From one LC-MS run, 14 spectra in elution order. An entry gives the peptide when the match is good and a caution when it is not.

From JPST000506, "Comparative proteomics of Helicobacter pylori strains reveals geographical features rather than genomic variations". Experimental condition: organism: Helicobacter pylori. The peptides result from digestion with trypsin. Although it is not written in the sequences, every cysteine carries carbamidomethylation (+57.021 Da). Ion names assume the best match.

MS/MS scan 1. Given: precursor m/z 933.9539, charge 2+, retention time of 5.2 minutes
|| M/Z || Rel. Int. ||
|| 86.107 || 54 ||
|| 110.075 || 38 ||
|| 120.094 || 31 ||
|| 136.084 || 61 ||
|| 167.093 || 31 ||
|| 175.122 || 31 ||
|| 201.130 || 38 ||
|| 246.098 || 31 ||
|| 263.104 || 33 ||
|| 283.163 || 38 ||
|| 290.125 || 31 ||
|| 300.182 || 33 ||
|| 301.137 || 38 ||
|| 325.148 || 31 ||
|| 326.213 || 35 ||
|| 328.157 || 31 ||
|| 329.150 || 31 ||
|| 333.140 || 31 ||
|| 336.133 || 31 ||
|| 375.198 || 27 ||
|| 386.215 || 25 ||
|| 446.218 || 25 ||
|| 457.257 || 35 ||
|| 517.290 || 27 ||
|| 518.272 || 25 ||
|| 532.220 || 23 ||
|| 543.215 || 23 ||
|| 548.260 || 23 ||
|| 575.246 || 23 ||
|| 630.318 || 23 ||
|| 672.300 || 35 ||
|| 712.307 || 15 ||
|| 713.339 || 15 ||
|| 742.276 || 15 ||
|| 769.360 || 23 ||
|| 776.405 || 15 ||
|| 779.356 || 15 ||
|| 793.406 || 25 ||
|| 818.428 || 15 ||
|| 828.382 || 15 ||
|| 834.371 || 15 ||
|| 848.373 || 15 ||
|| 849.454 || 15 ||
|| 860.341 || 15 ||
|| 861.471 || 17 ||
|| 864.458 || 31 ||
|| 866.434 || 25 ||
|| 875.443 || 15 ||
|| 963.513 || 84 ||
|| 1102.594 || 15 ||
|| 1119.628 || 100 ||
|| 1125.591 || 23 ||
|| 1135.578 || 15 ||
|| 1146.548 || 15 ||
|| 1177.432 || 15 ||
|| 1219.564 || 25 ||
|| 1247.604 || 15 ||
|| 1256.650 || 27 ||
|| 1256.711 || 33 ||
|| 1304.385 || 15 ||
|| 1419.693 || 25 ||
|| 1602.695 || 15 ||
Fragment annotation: 1119.63 -> y11, 963.51 -> y9, 175.12 -> y1, 864.46 -> y8, 1256.65 -> y12, 793.41 -> y7, 1419.69 -> y13, 776.41 -> y7-NH3, 1102.59 -> y11-NH3
Top hit: NGYLYHGVVAAFAESLR, probability 90%

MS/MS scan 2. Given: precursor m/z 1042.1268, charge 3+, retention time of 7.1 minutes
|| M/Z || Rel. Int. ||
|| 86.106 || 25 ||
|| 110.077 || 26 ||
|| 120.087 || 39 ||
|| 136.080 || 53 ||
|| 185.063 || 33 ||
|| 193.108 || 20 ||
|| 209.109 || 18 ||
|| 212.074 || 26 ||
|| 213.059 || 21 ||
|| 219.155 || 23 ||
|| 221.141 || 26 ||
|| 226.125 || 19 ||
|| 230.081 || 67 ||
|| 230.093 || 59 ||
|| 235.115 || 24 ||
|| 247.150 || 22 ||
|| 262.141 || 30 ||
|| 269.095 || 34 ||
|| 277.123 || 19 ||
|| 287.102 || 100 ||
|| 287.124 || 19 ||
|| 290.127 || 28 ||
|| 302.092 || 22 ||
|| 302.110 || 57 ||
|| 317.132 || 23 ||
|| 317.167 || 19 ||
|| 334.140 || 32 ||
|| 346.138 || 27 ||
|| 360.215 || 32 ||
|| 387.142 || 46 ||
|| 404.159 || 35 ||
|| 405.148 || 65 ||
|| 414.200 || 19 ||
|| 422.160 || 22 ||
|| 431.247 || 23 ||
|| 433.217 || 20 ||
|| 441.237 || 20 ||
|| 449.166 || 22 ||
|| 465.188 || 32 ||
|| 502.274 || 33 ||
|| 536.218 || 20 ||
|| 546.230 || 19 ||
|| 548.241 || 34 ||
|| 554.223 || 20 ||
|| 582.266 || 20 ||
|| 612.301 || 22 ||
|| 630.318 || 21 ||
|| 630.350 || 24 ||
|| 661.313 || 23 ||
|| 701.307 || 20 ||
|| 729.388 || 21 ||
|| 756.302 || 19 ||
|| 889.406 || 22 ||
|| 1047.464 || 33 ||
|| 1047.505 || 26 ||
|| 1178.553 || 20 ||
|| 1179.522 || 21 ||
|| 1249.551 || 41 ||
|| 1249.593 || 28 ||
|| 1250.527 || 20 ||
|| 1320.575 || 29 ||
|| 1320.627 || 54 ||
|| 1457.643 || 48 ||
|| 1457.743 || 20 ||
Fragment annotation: 287.10 -> b3, 230.08 -> b2, 1320.63 -> y15, 1457.64 -> y16, 269.10 -> b3-H2O, 502.27 -> y6, 334.14 -> internal-GEF, 360.22 -> y4, 1249.59 -> y14, 212.07 -> b2-H2O, 1047.51 -> y12, 431.25 -> y5, 317.13 -> internal-CVG, 449.17 -> internal-DGEF, 889.41 -> y10, 729.39 -> y9, 213.06 -> b2-NH3, 630.32 -> y8, 433.22 -> internal-GEFV, 1178.55 -> y13, 546.23 -> b5-NH3, 414.20 -> y5-NH3
Top hit: DNGYIDGEFVLVESEHAAMSACVGAAAAGGR, probability 90%

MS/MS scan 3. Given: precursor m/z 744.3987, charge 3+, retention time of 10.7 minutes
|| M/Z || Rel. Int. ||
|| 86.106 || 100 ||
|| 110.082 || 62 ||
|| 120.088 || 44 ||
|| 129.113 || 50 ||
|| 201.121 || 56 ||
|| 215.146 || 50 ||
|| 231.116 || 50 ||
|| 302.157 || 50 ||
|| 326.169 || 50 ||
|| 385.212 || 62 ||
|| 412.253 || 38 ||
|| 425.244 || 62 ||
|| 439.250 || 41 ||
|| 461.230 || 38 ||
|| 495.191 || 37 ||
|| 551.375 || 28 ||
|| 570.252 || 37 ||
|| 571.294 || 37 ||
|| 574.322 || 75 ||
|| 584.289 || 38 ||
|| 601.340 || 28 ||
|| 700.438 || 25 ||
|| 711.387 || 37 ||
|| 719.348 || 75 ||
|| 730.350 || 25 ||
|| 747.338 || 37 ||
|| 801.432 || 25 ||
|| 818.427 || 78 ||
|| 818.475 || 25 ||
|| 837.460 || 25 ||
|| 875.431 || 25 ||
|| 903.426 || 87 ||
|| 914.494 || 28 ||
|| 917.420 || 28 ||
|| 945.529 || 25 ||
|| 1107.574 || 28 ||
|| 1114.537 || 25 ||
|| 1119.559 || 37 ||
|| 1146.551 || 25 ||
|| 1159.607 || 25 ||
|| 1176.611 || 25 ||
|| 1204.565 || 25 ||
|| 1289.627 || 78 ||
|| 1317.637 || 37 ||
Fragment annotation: 903.43 -> b8, 574.32 -> y6, 719.35 -> a6, 129.11 -> a1, 412.25 -> internal-GLLQ, 584.29 -> b5, 747.34 -> b6, 1317.64 -> b12, 914.49 -> y9, 801.43 -> y8, 875.43 -> a8, 1204.57 -> b11
Top hit: RLGPCYVGPFGLLQVAADGIK, probability 90%

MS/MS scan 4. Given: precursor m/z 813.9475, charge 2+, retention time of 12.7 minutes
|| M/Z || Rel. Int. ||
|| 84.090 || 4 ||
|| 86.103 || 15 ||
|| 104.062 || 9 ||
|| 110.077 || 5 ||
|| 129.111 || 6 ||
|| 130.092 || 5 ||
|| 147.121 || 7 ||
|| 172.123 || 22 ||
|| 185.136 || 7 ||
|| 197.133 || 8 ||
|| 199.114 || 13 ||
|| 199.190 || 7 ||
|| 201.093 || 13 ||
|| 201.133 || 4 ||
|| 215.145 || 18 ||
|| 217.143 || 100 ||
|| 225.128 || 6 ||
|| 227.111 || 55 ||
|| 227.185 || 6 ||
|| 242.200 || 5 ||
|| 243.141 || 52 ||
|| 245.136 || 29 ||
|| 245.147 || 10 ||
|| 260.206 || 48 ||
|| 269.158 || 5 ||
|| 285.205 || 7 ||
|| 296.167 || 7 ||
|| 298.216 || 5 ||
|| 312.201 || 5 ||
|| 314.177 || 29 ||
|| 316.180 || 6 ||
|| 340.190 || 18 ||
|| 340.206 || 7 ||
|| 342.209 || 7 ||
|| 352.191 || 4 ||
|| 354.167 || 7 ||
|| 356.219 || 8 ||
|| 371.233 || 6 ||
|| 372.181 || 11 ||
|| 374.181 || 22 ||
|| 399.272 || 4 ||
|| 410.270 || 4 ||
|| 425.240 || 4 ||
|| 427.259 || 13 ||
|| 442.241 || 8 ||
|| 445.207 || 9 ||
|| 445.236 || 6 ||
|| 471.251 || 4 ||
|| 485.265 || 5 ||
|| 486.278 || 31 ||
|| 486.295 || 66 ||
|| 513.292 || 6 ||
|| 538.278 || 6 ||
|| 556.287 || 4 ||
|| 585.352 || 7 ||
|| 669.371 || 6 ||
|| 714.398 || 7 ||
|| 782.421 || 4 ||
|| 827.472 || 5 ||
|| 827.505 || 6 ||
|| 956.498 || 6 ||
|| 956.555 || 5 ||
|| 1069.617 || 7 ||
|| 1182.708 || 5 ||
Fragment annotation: 217.14 -> a2, 486.30 -> y4, 260.21 -> y2, 314.18 -> internal-LEA, 245.14 -> b2, 374.18 -> b3, 340.19 -> internal-PEI, 427.26 -> internal-LEAL, 372.18 -> internal-ELE, 445.21 -> b4, 356.22 -> internal-LLE, 1069.62 -> y9, 342.21 -> internal-LEV, 714.40 -> y6, 296.17 -> internal-LEA-H2O, 354.17 -> internal-ELE-H2O, 585.35 -> y5, 371.23 -> y3-H2O, 485.27 -> internal-LELE, 827.47 -> y7, 956.56 -> y8, 298.22 -> internal-ALL, 130.09 -> y1-NH3, 1182.71 -> y10, 782.42 -> b7-H2O, 471.25 -> internal-ELEV
Top hit: MLEALLELEVPEIK, probability 99%

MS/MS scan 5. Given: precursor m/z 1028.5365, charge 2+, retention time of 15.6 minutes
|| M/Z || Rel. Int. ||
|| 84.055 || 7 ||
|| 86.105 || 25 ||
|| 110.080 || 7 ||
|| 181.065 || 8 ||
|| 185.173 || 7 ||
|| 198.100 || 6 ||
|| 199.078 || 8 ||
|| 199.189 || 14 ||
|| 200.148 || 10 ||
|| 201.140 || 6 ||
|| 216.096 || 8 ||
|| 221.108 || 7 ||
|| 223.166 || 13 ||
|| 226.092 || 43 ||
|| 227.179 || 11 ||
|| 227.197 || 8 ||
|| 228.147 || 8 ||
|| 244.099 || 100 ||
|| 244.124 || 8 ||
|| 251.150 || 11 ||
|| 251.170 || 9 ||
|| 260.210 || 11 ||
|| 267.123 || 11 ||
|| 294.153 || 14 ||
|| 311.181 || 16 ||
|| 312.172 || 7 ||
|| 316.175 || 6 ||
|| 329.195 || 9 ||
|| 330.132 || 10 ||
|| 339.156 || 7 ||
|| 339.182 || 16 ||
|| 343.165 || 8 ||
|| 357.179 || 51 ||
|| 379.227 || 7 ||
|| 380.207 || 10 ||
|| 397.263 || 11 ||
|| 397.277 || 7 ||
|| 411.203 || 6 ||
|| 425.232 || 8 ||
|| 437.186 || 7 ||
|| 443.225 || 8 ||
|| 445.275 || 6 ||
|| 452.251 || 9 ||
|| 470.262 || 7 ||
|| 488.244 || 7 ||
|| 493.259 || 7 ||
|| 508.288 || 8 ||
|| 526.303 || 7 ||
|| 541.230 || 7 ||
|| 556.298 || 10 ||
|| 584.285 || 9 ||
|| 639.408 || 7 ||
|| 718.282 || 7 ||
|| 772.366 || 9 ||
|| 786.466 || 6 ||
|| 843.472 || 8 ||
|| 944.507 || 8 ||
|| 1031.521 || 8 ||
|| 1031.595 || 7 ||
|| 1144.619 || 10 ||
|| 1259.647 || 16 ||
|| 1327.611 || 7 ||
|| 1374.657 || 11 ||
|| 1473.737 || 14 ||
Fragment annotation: 244.10 -> b2, 357.18 -> b3, 1259.65 -> y11, 1473.74 -> y13, 227.18 -> internal-II, 397.26 -> y3, 1374.66 -> y12, 251.15 -> internal-HI, 1144.62 -> y10, 330.13 -> internal-VDD, 452.25 -> b4-H2O, 329.20 -> a3, 944.51 -> y8, 843.47 -> y7, 508.29 -> y4-H2O, 216.10 -> a2, 1031.52 -> y9, 470.26 -> b4, 639.41 -> y5, 339.16 -> b3-H2O, 526.30 -> y4, 786.47 -> y6
Top hit: ENIIIVDDLSTGFLEHIK, probability 50% or ENIIIVDDLSTGFLEHLK, probability 50%

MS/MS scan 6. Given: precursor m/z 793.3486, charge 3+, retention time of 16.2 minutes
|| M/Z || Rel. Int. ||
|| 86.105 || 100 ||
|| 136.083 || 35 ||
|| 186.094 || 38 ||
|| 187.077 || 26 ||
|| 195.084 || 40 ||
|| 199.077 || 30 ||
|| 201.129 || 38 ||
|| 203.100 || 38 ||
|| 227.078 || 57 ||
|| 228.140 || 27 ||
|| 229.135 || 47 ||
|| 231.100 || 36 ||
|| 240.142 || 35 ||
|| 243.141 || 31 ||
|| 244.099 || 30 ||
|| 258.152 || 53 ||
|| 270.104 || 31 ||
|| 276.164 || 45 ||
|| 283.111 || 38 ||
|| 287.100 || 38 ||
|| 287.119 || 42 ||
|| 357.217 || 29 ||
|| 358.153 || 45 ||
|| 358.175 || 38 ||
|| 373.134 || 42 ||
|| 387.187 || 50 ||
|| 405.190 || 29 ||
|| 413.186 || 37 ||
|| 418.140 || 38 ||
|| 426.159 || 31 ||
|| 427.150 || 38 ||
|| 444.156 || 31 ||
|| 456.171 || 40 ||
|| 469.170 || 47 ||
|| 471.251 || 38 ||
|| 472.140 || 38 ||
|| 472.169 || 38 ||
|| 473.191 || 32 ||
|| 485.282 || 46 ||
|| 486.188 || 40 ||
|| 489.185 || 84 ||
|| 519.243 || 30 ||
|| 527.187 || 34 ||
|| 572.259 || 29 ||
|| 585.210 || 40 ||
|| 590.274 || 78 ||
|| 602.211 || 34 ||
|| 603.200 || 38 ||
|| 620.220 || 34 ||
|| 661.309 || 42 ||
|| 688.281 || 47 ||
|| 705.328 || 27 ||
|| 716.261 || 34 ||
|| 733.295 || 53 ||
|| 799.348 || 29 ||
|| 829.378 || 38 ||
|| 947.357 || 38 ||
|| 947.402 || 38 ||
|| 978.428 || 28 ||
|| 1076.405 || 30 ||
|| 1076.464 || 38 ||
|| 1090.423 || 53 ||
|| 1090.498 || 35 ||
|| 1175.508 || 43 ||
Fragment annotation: 590.27 -> y5, 258.15 -> y2-H2O, 733.30 -> b7, 1090.42 -> b10, 387.19 -> y3-H2O, 358.15 -> internal-LED, 276.16 -> y2, 1175.51 -> y11, 373.13 -> internal-NEE, 661.31 -> y6, 287.12 -> y5-NH3 2+, 947.40 -> y9, 829.38 -> b8-NH3, 203.10 -> y3 2+, 287.10 -> internal-DGN, 418.14 -> b4, 603.20 -> b6-NH3, 1076.46 -> y10, 620.22 -> b6, 602.21 -> b6-H2O, 716.26 -> b7-NH3, 519.24 -> y4, 572.26 -> y5-H2O, 405.19 -> y3
Top hit: MDGNMAILEDIVEGNDAANEEK, probability 99%

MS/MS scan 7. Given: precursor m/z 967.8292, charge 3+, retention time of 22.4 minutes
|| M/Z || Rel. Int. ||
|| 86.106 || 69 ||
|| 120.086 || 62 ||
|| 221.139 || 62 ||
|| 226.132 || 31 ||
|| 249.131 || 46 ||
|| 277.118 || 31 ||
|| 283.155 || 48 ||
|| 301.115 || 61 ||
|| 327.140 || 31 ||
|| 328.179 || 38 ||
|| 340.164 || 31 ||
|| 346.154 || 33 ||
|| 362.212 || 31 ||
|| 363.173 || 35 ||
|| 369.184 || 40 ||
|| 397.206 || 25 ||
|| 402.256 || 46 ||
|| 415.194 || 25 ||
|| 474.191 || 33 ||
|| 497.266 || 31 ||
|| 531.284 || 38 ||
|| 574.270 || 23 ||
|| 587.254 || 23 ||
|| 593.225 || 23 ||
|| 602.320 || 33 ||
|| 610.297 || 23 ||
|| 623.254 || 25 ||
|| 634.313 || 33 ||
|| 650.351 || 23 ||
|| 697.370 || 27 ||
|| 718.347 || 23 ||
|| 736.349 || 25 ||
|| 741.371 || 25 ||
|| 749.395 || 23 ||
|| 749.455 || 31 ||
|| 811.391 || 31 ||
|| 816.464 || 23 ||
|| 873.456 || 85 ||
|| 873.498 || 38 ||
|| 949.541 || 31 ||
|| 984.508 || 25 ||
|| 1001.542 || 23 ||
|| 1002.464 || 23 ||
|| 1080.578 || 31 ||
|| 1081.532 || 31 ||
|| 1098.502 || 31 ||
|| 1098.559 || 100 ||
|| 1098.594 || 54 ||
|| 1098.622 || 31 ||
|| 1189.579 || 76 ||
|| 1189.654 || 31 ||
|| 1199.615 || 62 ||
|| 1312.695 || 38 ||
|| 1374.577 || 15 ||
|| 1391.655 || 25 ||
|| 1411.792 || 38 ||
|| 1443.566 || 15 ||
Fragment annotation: 1199.62 -> y11, 301.12 -> internal-NGE, 1098.59 -> y10, 402.26 -> y3, 531.28 -> y4, 873.50 -> y8, 1312.70 -> y12, 1411.79 -> y13, 602.32 -> y5, 362.21 -> a3, 497.27 -> internal-PQGTL, 1080.58 -> y10-H2O, 1081.53 -> y10-NH3, 697.37 -> y13-H2O 2+, 984.51 -> y9-NH3, 736.35 -> b6, 1391.66 -> b12, 718.35 -> b6-H2O, 1001.54 -> y9, 816.46 -> y7, 1002.46 -> b9-H2O, 1374.58 -> b12-NH3
Top hit: IFESQMLNGEIEVVLTPQGTLAENLR, probability 90%

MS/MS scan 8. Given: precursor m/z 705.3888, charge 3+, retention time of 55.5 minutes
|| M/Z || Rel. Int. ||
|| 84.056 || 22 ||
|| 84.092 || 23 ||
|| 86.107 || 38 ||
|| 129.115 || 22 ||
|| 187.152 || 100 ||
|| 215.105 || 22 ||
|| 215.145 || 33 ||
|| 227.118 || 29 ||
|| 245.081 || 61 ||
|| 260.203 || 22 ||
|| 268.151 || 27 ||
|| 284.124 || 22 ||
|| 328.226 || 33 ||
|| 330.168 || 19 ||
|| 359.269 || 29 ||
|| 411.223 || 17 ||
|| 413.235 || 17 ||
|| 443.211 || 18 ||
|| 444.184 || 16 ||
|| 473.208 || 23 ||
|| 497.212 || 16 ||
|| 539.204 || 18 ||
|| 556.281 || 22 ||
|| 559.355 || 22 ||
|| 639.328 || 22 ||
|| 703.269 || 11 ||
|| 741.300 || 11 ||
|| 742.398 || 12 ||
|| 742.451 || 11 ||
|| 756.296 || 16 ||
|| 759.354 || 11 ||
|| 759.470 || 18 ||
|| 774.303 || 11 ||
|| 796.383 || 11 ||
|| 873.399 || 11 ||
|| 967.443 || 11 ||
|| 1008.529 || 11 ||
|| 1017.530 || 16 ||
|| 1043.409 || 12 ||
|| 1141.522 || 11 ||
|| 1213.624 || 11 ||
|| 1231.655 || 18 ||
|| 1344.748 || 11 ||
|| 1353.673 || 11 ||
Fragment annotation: 187.15 -> a2, 215.15 -> b2, 328.23 -> b3, 359.27 -> y3, 260.20 -> y2, 559.36 -> y5, 330.17 -> internal-SLE, 759.47 -> y7, 1231.66 -> y12, 1017.53 -> y10, 1344.75 -> y13, 742.45 -> y7-NH3, 1213.62 -> y12-H2O
Top hit: TILVVDEIVDSGNSLEAVLK, probability 90%

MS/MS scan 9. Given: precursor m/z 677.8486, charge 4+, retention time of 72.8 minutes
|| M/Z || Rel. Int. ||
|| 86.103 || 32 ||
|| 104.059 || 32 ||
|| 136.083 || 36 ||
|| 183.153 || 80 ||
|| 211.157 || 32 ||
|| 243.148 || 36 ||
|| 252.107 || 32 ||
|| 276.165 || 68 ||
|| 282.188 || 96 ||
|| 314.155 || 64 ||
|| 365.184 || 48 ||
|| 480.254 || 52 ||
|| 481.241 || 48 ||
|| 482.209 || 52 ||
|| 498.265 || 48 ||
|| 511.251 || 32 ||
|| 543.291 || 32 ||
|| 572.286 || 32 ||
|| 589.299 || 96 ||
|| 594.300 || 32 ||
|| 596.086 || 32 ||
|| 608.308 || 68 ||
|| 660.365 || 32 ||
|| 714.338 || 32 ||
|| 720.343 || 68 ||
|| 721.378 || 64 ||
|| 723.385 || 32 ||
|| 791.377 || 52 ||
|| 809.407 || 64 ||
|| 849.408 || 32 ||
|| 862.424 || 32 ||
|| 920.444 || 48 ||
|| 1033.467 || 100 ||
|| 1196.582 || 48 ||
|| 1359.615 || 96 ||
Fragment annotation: 589.30 -> y5, 1359.62 -> y11, 276.17 -> y2, 608.31 -> internal-PLAYY, 720.34 -> y6, 314.16 -> b3, 809.41 -> b8-H2O, 480.25 -> b5-H2O, 791.38 -> y7, 481.24 -> b5-NH3, 498.27 -> b5, 920.44 -> y8, 1196.58 -> y10, 511.25 -> internal-LAYY, 572.29 -> y5-NH3, 723.39 -> b7-NH3
Top hit: QNAIALESAAVPLAYYLEAMGQQTR, probability 90%

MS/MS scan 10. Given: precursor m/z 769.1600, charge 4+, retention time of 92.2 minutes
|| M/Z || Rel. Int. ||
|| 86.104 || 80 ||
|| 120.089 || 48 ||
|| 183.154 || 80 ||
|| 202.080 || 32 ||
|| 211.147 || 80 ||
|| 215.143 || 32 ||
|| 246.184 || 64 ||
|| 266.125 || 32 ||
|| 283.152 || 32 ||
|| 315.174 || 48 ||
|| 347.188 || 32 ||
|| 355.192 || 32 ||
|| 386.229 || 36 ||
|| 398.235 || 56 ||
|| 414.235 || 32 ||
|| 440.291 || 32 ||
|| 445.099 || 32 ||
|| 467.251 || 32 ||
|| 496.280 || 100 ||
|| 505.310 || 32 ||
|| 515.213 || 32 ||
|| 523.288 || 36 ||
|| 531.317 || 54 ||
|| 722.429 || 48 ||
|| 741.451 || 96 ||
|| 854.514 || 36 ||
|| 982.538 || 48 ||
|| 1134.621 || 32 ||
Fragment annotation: 496.28 -> internal-PIVAD, 741.45 -> y7, 246.18 -> y2, 531.32 -> y5, 315.17 -> b4, 722.43 -> b9-H2O, 854.51 -> y8, 202.08 -> b3, 414.24 -> b5
Top hit: SGGIVIGGVIAPIFFATCEDSGALPIVADVK, probability 60%

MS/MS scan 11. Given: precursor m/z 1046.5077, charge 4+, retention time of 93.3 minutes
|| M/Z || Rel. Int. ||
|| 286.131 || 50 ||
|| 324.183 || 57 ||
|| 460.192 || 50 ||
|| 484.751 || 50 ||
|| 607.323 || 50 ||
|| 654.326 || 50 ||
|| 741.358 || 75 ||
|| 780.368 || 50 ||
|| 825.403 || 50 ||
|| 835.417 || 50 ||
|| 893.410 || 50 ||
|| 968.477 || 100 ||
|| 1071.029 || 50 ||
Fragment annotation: 968.48 -> y10, 741.36 -> y7, 484.75 -> y10 2+, 654.33 -> y6, 835.42 -> y17 2+, 1071.03 -> b18 2+
Top hit: EIEAMREELFEIDTALLHGVCGISSLGMIGAVSSHASPR, probability 60%

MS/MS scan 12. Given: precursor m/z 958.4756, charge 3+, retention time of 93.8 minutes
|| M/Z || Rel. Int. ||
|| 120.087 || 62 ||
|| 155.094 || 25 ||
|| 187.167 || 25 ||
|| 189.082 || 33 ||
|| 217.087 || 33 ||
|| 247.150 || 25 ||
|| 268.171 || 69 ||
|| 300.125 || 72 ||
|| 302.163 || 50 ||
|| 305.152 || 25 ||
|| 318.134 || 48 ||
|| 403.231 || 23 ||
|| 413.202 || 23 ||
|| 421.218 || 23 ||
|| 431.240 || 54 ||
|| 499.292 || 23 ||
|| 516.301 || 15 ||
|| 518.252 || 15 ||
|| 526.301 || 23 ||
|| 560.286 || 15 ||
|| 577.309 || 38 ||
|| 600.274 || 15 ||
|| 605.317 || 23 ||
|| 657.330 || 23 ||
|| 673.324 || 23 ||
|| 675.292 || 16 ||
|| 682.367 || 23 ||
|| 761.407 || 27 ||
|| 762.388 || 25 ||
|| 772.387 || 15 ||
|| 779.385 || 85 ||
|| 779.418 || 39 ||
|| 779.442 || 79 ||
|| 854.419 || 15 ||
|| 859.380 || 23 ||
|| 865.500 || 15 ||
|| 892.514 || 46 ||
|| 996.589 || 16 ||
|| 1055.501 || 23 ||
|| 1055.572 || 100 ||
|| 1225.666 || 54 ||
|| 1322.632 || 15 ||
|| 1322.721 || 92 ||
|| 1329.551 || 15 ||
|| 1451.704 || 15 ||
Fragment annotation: 1055.57 -> y9, 1322.72 -> y12, 300.13 -> b3-H2O, 1225.67 -> y11, 318.13 -> b3, 892.51 -> y8, 779.42 -> y7, 217.09 -> b2, 189.08 -> a2, 762.39 -> y7-NH3, 682.37 -> y6, 526.30 -> b5-H2O, 673.32 -> b6, 413.20 -> b4-H2O, 859.38 -> b8
Top hit: SETILEEGMVFSVEPGIYIPGFFGVR, probability 90%

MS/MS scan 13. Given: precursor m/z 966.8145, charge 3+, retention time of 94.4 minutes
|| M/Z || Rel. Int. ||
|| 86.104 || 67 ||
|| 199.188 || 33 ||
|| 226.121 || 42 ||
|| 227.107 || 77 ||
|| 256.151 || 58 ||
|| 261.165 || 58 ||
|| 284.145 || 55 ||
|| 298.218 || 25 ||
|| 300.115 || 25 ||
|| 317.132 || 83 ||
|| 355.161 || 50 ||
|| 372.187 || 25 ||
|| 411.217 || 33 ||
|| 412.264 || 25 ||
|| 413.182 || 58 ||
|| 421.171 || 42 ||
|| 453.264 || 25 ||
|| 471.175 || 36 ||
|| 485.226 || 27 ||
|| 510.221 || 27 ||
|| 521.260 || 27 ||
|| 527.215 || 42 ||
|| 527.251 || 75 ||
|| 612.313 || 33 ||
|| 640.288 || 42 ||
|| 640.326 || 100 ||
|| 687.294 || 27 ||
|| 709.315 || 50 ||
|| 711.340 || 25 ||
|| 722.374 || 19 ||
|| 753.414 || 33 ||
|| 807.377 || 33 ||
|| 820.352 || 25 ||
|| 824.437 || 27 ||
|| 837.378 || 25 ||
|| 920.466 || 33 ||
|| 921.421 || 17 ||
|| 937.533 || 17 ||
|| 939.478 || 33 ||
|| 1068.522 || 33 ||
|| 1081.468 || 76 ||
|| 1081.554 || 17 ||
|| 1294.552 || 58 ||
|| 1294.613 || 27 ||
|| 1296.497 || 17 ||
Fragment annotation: 640.33 -> internal-PWENI, 317.13 -> internal-MQG, 261.17 -> y2, 355.16 -> y6 2+, 709.32 -> y6, 471.18 -> internal-DEPE, 199.19 -> a2, 753.41 -> b6, 820.35 -> y7-NH3, 298.22 -> internal-IAI, 412.26 -> internal-NIAI, 837.38 -> y7, 937.53 -> b8
Top hit: LIPWENIAIDEPELALLMQGMMENK, probability 90%

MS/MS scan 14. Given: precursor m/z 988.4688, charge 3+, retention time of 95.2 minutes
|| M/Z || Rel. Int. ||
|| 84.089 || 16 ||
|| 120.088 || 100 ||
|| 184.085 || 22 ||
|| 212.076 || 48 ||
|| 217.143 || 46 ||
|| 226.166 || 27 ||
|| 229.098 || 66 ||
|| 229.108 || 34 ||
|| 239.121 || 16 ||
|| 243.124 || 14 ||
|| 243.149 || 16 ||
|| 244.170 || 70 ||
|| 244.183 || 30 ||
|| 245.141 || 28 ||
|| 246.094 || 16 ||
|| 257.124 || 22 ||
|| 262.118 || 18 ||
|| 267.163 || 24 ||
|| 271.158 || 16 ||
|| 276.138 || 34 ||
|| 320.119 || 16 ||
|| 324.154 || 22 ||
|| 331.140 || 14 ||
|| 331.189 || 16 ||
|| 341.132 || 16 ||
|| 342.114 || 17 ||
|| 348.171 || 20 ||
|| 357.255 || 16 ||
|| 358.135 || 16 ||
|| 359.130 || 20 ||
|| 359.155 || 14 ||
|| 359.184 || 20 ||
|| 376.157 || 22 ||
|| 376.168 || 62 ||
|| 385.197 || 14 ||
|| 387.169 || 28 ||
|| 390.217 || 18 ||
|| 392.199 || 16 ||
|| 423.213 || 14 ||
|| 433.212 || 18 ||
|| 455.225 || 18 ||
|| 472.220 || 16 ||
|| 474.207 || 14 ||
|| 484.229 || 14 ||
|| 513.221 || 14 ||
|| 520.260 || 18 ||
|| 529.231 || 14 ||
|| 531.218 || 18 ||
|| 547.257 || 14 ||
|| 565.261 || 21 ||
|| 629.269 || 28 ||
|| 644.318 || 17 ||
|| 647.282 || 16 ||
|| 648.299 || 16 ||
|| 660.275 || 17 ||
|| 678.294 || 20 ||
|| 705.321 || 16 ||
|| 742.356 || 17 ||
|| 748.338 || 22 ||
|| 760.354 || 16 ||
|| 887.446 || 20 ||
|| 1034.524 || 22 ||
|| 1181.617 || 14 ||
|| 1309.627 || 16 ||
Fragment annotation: 244.17 -> y2, 229.10 -> b2, 1034.52 -> y10, 376.16 -> b3, 348.17 -> a3, 887.45 -> y9, 359.13 -> b3-NH3, 433.21 -> internal-FGDL, 520.26 -> internal-PFFQ, 742.36 -> b8-NH3, 357.26 -> y3, 246.09 -> internal-GGM, 320.12 -> internal-FGD, 392.20 -> internal-PFF, 472.22 -> b4-NH3, 1309.63 -> y12, 1181.62 -> y11, 529.23 -> b5-NH3
Top hit: NNFIGGGVFNDPFFQQFFGDLGGMIPK, probability 90%